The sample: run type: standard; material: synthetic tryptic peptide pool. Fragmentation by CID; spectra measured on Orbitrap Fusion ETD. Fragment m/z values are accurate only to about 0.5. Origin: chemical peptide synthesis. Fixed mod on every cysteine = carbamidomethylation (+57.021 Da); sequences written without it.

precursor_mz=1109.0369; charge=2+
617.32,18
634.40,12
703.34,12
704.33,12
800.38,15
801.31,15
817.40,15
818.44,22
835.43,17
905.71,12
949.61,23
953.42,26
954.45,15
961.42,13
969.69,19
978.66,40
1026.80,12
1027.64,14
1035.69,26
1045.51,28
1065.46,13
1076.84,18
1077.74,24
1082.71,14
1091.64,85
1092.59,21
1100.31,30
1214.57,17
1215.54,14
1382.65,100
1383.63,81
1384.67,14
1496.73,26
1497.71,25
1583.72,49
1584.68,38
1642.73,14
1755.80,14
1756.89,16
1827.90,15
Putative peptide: GYVSNISNPANFHIQLAENE
Conf.: very high
Runners-up: none
Elemental formula: C97H145N27O33; Calculated mass: 2216.0498 Da; Precursor mass error: +4.3 ppm; Explained intensity: 64%; Cleavages seen: 10 of 19; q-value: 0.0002; Neutral mass: 2216.059 Da; Cleavage: one end was not made by the enzyme; Order not shown by the fragments: G1-V3, S4-I6, P9-A10, N11-F12, H13-Q15, A17-E18
What each peak is: {"y12": 1382.65, "y12+i": 1383.63, "y14": 1583.72, "b18^2": 978.66, "y14+i": 1584.68, "precursor-18^2": 1100.31, "y8": 953.42, "b19^2": 1035.69, "y13": 1496.73, "y17^2": 949.61, "b8-17": 818.44, "b6-17": 617.32, "y10": 1214.57, "b8": 835.43, "b16+i": 1756.89, "y8+i": 954.45, "b8-18": 817.40, "b15": 1642.73, "b16": 1755.80, "y10+i": 1215.54, "b7-17": 704.33, "b6": 634.40, "y6 or b7-18": 703.34}